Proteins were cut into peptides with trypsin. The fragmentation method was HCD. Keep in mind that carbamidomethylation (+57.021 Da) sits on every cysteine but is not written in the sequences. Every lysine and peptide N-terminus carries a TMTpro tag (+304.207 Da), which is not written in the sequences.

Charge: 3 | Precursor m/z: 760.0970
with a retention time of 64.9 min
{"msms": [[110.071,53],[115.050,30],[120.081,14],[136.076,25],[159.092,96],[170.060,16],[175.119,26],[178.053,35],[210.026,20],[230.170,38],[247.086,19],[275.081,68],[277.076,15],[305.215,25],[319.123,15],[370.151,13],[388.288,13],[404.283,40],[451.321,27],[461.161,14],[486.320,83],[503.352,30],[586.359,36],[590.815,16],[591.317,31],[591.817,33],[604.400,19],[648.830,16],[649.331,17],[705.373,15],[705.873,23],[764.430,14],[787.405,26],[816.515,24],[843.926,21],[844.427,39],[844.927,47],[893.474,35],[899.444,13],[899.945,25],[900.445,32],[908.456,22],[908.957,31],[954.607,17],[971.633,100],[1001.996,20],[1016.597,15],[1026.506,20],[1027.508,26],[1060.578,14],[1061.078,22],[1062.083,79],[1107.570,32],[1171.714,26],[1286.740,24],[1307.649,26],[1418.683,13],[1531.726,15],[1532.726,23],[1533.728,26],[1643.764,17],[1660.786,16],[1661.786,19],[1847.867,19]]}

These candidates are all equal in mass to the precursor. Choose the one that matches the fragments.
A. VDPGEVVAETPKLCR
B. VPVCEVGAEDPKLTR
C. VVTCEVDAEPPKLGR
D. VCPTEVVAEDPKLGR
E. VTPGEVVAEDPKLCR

C: VVTCEVDAEPPKLGR. How many b and y ions does each candidate match? 2 for A, 2 for B, 13 for C, 2 for D and 2 for E.

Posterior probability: 0.99
What each peak is:
175.119 y1+
305.215 tag ion
404.283 b1+
486.320 y6++
503.352 b2+
586.359 y8++
604.400 b3+
764.430 b4+
893.474 b5+
954.607 y6-NH3+
971.633 y6+
1107.570 b7+
1171.714 y8+
1286.740 y9+
1307.649 b9+